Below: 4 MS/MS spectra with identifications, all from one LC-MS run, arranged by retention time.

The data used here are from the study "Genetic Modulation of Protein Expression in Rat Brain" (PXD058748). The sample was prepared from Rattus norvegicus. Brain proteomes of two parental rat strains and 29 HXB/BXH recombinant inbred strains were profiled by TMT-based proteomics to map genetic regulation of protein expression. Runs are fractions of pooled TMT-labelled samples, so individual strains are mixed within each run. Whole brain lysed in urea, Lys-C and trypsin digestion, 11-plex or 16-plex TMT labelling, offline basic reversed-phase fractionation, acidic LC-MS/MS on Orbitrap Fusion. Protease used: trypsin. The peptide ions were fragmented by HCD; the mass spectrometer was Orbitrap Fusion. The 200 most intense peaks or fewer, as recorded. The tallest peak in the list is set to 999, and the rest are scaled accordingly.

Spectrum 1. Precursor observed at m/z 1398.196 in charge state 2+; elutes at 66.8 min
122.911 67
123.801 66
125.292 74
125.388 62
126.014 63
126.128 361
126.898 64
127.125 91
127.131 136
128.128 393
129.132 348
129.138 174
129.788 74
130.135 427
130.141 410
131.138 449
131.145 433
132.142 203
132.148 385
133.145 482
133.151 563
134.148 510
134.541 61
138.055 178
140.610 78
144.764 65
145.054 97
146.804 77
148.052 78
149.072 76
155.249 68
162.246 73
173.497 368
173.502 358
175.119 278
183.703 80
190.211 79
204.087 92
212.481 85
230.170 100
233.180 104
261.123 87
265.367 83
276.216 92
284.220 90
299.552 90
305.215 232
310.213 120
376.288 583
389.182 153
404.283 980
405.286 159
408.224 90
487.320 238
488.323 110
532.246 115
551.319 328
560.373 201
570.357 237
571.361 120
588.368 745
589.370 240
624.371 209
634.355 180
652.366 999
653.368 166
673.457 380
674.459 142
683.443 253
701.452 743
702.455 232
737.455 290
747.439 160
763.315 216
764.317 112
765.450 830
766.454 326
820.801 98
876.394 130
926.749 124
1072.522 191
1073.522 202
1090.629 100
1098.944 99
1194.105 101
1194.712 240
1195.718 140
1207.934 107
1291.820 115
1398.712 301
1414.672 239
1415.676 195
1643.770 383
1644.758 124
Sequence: [TMTpro]-VM[Oxidation]TIPYQPMPASSPVIC[Carbamidomethyl]AGGQDR
How sure: fairly high
Modified residues: a TMTpro tag on the N-terminus, oxidation on M2 and carbamidomethylation on C17 | Bonds covered: 10 of 22 | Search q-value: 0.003
Assigned peaks: reporter ion (126.128), reporter ion (127.125), reporter ion (127.131), reporter ion (128.128), reporter ion (129.132), reporter ion (129.138), reporter ion (130.135), reporter ion (130.141), reporter ion (131.138), reporter ion (131.145), reporter ion (132.142), reporter ion (132.148), reporter ion (133.145), reporter ion (133.151), reporter ion (134.148), y1 (175.119), int PY (261.123), whole tag (305.215), int PVI (310.213), a1 (376.288), int PYQ (389.182), b1 (404.283), b1 13C (405.286), b2-CH4SO (487.320), b2-CH4SO 13C (488.323), y5 (532.246), b2 (551.319), b3-CH4SO (588.368), b3-CH4SO 13C (589.370), a3 (624.371), b3-H2O (634.355), b3 (652.366), b3 13C (653.368), b4-CH4SO (701.452), b4-CH4SO 13C (702.455), a4 (737.455), b4-H2O (747.439), y7 (763.315), y7 13C (764.317), b4 (765.450), b4 13C (766.454), y8 (876.394), y10 (1072.522), y10 13C (1073.522), y14 (1414.672), y14 13C (1415.676)

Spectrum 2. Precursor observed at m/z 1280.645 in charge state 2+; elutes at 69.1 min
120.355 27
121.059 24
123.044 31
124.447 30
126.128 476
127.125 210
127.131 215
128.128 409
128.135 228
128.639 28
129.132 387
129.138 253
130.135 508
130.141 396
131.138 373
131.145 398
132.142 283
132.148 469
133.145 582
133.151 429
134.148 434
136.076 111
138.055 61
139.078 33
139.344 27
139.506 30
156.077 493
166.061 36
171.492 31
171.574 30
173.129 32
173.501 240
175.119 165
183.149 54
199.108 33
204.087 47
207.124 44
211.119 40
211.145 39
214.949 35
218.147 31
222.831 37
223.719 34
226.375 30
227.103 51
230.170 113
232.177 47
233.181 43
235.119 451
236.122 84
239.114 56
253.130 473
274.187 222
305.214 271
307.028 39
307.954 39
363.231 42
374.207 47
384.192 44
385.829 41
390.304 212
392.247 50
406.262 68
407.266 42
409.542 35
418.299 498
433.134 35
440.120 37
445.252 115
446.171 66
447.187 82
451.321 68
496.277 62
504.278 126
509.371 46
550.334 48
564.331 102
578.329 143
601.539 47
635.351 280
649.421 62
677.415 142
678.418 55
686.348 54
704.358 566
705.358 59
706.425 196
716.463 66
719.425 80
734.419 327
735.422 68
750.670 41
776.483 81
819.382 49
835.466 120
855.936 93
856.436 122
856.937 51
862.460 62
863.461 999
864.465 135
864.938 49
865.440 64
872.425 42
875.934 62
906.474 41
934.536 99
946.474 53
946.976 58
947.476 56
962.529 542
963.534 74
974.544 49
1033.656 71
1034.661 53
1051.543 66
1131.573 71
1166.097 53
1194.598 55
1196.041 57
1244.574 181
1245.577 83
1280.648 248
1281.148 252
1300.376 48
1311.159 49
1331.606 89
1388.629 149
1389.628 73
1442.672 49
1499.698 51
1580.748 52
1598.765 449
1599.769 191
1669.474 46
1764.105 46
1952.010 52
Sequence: [TMTpro]-LC[Carbamidomethyl]GVEVPLGSPAAGEDAETEVR
How sure: high
Modified residues: a TMTpro tag on the N-terminus and carbamidomethylation on C2 | Bonds covered: 14 of 21 | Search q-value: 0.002
Assigned peaks: reporter ion (126.128), reporter ion (127.125), reporter ion (127.131), reporter ion (128.128), reporter ion (128.135), reporter ion (129.132), reporter ion (129.138), reporter ion (130.135), reporter ion (130.141), reporter ion (131.138), reporter ion (131.145), reporter ion (132.142), reporter ion (132.148), reporter ion (133.145), reporter ion (133.151), reporter ion (134.148), y1 (175.119), int PL-CO (183.149), int PL (211.145), y2 (274.187), whole tag (305.214), a1 (390.304), b1 (418.299), int C[Carbamidomethyl]GVE (446.171), y4 (504.278), a2 (550.334), b2 (578.329), b3 (635.351), y6-H2O (686.348), y6 (704.358), y6 13C (705.358), a4 (706.425), b4 (734.419), b4 13C (735.422), y7 (819.382), a5 (835.466), b5 (863.461), b5 13C (864.465), a6 (934.536), b6 (962.529), b6 13C (963.534), y12 (1244.574), y12 13C (1245.577), p^2 (1280.648), p^2 13C (1281.148), y13 (1331.606), y14 (1388.629), y14 13C (1389.628), y16-H2O (1580.748), y16 (1598.765), y16 13C (1599.769)

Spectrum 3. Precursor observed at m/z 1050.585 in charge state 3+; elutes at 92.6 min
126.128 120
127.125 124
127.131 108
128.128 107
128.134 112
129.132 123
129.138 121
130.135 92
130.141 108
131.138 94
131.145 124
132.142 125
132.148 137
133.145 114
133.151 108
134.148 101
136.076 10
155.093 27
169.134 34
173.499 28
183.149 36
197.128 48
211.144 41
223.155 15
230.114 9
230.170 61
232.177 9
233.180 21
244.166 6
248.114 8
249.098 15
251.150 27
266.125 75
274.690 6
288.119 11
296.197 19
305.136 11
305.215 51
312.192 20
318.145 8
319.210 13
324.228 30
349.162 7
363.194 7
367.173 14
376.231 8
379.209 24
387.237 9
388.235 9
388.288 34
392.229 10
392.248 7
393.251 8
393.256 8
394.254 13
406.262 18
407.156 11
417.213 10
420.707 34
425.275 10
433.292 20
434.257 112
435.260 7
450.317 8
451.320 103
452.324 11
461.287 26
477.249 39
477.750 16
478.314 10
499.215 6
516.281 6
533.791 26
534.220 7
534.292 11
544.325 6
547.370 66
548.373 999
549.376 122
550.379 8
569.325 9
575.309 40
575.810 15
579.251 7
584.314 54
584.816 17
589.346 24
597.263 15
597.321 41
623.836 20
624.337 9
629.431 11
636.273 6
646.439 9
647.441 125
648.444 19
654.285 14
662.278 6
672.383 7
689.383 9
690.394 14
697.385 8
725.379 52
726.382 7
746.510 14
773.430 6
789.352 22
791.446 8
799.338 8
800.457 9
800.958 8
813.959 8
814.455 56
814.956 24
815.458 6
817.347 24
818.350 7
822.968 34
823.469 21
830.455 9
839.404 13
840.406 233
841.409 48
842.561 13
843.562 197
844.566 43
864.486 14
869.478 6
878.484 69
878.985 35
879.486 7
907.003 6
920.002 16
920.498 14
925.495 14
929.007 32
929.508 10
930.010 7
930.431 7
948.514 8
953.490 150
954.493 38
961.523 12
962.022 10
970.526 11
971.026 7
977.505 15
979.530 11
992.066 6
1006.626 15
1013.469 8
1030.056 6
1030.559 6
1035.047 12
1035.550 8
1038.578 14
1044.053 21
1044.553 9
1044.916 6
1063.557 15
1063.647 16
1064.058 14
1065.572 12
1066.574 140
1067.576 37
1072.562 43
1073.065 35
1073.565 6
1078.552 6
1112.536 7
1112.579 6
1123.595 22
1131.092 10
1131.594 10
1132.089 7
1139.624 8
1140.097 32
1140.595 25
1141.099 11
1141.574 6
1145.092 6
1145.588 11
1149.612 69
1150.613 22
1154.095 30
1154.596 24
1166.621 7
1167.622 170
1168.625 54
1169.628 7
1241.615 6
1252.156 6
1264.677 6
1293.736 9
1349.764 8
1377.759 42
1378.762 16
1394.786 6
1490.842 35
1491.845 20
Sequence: [TMTpro]-EYQDLLTPLLHQTTEGYPVVPK[TMTpro]
How sure: high
Modified residues: a TMTpro tag on the N-terminus and a TMTpro tag on K22 | Bonds covered: 21 of 21 | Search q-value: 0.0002
Assigned peaks: reporter ion (126.128), reporter ion (127.125), reporter ion (127.131), reporter ion (128.128), reporter ion (128.134), reporter ion (129.132), reporter ion (129.138), reporter ion (130.135), reporter ion (130.141), reporter ion (131.138), reporter ion (131.145), reporter ion (132.142), reporter ion (132.148), reporter ion (133.145), reporter ion (133.151), reporter ion (134.148), Imm-Y (136.076), int PV-CO (169.134), int PL-CO (183.149), int PV (197.128), int PL (211.144), int LH-CO (223.155), int QT (230.114), int LH (251.150), int HQ (266.125), y2^2 (274.690), int TEG (288.119), int PVV (296.197), whole tag (305.215), int LTP (312.192), int GYP (318.145), y3^2 (324.228), int HQT-H2O (349.162), int HQT (367.173), int LHQ (379.209), int PVVP (393.251), a1 (406.262), int YQD (407.156), int GYPV (417.213), int LLTP (425.275), b1 (434.257), b1 13C (435.260), y1 (451.320), y1 13C (452.324), int PLLH (461.287), y2 (548.373), y2 13C (549.376), y2 13C2 (550.379), a2 (569.325), int PLLHQ (589.346), b2 (597.321), y3-H2O (629.431), y3 (647.441), y3 13C (648.444), y10-NH3^2 (689.383), int PLLHQT (690.394), a3 (697.385), b3 (725.379), b3 13C (726.382), y4 (746.510), b11^2 (814.455), b11^2 13C (814.956), b11^2 13C2 (815.458), y12^2 (830.455), b4 (840.406), b4 13C (841.409), y5 (843.562), y5 13C (844.566), b12-H2O^2 (869.478), b12^2 (878.484), b12^2 13C (878.985), b12^2 13C2 (879.486), b13-H2O^2 (920.002), b13-H2O^2 13C (920.498), a5 (925.495), b13^2 (929.007), b13^2 13C (929.508), b13^2 13C2 (930.010), b5 (953.490), b5 13C (954.493), b14-H2O^2 (970.526), b14-H2O^2 13C (971.026), b14^2 (979.530), y15^2 (992.066), y6 (1006.626), b15-H2O^2 (1035.047), b15-H2O^2 13C (1035.550), a6 (1038.578), b15^2 (1044.053), b15^2 13C (1044.553), p-NH3^3 (1044.916), b16-H2O^2 (1063.557), y7 (1063.647), b16-H2O^2 13C (1064.058), b6 (1066.574), b6 13C (1067.576), b16^2 (1072.562), b16^2 13C (1073.065), b16^2 13C2 (1073.565), a7 (1139.624), b17-H2O^2 (1145.092), b17-NH3^2 (1145.588), b7-H2O (1149.612), b7-H2O 13C (1150.613), b17^2 (1154.095), b17^2 13C (1154.596), b7 (1167.622), b7 13C (1168.625), b7 13C2 (1169.628), b19^2 (1252.156), b8 (1264.677), y9 (1293.736), a9 (1349.764), b9 (1377.759), b9 13C (1378.762), y10 (1394.786), b10 (1490.842), b10 13C (1491.845)

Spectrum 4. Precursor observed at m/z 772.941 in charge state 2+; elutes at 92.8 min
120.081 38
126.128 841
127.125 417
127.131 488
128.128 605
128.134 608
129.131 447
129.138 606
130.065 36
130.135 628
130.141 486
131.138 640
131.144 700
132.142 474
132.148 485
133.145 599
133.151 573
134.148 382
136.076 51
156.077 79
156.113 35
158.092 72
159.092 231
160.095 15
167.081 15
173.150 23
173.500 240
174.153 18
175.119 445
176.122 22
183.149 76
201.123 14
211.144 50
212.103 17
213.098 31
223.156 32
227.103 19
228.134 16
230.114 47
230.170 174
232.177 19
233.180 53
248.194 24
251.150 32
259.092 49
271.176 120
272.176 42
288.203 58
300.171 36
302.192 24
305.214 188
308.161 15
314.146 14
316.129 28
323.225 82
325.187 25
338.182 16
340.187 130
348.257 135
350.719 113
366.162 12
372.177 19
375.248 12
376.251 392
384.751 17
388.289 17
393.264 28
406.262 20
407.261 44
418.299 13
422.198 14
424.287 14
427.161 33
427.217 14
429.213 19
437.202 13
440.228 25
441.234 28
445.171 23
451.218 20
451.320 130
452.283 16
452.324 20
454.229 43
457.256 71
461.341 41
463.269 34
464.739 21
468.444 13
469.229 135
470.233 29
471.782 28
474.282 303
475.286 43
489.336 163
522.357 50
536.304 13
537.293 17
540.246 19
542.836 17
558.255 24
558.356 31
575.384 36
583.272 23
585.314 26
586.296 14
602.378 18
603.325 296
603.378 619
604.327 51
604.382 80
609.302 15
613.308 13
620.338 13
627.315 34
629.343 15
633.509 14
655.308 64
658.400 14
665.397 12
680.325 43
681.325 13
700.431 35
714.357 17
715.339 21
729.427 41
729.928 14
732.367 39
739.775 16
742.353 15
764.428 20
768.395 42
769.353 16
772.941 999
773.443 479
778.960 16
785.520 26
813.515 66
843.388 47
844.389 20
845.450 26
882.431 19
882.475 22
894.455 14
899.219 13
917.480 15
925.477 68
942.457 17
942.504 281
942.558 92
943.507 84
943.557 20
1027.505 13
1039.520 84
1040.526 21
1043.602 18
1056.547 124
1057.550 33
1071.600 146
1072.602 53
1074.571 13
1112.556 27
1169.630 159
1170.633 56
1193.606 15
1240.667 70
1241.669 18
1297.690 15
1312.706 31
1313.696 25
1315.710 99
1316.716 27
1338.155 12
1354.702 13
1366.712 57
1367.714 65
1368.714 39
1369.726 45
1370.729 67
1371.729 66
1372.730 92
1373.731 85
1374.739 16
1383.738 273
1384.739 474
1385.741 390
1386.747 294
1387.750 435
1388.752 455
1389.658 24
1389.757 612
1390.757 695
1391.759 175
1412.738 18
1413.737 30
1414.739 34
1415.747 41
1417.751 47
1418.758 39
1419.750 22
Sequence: [TMTpro]-ALNPLEEWLR
How sure: high
Modified residues: a TMTpro tag on the N-terminus | Bonds covered: 9 of 9 | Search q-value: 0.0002
Assigned peaks: reporter ion (126.128), reporter ion (127.125), reporter ion (127.131), reporter ion (128.128), reporter ion (128.134), reporter ion (129.131), reporter ion (129.138), reporter ion (130.135), reporter ion (130.141), reporter ion (131.138), reporter ion (131.144), reporter ion (132.142), reporter ion (132.148), reporter ion (133.145), reporter ion (133.151), reporter ion (134.148), y1-NH3 (158.092), Imm-W (159.092), Imm-W 13C (160.095), y1 (175.119), y1 13C (176.122), y2-NH3 (271.176), y2 (288.203), whole tag (305.214), int LNP (325.187), int PLE (340.187), a1 (348.257), int LEE (372.177), b1 (376.251), int EEW-H2O (427.161), int EWL (429.213), int EEW (445.171), int NPLE (454.229), y3-NH3 (457.256), a2 (461.341), int PLEE (469.229), int PLEE 13C (470.233), y3 (474.282), y3 13C (475.286), b2 (489.336), int LEEW (558.255), a3 (575.384), y9^2 (585.314), y4-NH3 (586.296), y4 (603.325), b3 (603.378), y4 13C (604.327), b3 13C (604.382), int PLEEW (655.308), b4 (700.431), y5-H2O (714.357), y5-NH3 (715.339), y5 (732.367), p-NH3^2 (764.428), int PLEEWL (768.395), p^2 (772.941), p^2 13C (773.443), a5 (785.520), b5 (813.515), y6 (845.450), y7-NH3 (925.477), y7 (942.504), b6 (942.558), y7 13C (943.507), b6 13C (943.557), y8-NH3 (1039.520), y8-NH3 13C (1040.526), a7 (1043.602), y8 (1056.547), y8 13C (1057.550), b7 (1071.600), b7 13C (1072.602), y9 (1169.630), y9 13C (1170.633)